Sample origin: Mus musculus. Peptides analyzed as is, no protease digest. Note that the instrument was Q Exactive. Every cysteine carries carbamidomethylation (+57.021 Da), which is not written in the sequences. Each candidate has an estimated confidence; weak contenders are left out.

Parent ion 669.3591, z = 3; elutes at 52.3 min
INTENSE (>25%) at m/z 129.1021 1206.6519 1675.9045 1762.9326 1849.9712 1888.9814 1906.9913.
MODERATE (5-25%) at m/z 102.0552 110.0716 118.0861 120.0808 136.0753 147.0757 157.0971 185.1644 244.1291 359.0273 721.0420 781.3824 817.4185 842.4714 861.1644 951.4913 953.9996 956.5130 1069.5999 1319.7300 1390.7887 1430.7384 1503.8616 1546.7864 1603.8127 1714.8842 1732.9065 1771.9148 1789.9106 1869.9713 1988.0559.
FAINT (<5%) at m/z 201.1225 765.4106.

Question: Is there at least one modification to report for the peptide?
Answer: No, nothing to report.

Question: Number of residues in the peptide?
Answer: 20 amino acid residues.

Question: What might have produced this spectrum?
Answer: VGSSGDIALHLNPRIGDSVV
Estimated confidence: firm

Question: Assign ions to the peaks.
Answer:
1906.9913,y19
1849.9712,y18
1888.9814,b19
129.1021,a2
1206.6519,y11
1675.9045,y16
1762.9326,y17
157.0971,b2
842.4714,y8
956.5130,y9
1771.9148,b18-18
1789.9106,b18
1069.5999,y10
1503.8616,y14
110.0716,immonium H
1390.7887,y13
118.0861,y1
1319.7300,y12
244.1291,b3
953.9996,y19^2+

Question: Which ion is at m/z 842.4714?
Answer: You are looking at y8 at m/z 842.4714, which corresponds to the last 8 residues (PRIGDSVV), charge 1+.